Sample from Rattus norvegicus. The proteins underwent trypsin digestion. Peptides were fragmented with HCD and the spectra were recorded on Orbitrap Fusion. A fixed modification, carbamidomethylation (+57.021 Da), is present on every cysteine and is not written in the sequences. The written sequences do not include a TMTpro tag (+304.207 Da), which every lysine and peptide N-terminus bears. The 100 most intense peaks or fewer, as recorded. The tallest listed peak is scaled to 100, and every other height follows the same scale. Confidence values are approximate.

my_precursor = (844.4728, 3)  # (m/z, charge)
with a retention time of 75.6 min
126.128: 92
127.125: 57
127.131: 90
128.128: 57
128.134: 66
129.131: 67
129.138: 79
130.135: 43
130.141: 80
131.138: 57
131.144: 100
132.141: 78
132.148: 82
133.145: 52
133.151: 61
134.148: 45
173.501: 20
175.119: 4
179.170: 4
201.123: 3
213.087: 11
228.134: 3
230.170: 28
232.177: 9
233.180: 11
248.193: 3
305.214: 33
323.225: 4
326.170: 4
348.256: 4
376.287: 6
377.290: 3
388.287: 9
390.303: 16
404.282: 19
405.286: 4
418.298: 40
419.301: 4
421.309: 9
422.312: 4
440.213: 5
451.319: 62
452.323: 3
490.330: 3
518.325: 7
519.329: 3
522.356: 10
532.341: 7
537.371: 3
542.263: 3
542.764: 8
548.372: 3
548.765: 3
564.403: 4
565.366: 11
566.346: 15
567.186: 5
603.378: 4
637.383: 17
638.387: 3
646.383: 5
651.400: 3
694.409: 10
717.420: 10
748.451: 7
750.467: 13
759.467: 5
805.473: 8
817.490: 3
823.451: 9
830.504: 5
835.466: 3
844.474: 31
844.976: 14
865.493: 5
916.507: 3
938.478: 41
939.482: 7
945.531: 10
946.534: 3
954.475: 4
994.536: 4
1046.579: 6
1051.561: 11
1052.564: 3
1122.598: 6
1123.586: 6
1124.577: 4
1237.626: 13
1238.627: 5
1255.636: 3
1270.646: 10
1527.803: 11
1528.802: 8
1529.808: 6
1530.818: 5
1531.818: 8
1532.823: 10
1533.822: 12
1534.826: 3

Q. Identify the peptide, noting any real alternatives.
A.
* VQANLDTPDINIQGPEAK 99%

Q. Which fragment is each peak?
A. 126.13: reporter, 127.13: reporter, 127.13: reporter, 128.13: reporter, 128.13: reporter, 129.13: reporter, 129.14: reporter, 130.14: reporter, 130.14: reporter, 131.14: reporter, 131.14: reporter, 132.14: reporter, 132.15: reporter, 133.15: reporter, 133.15: reporter, 134.15: reporter, 305.21: whole tag, 326.17: internal PDI, 376.29: a1, 377.29: a1 isotope, 404.28: b1, 405.29: b1 isotope, 440.21: internal PDIN, 451.32: y1, 452.32: y1 isotope, 522.36: y2, 532.34: b2, 603.38: b3, 651.40: y3, 717.42: b4, 748.45: y4, 805.47: y5, 830.50: b5, 844.47: precursor+++, 916.51: y6-NH3, 945.53: b6, 946.53: b6 isotope, 1046.58: b7

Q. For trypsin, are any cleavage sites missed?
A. None were missed.

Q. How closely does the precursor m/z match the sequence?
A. Calculated m/z: 844.4702; error: +3.1 ppm.

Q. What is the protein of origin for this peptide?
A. AHNAK nucleoprotein (Ahnak, A0ABK0LFP9), residues 4966 to 4983.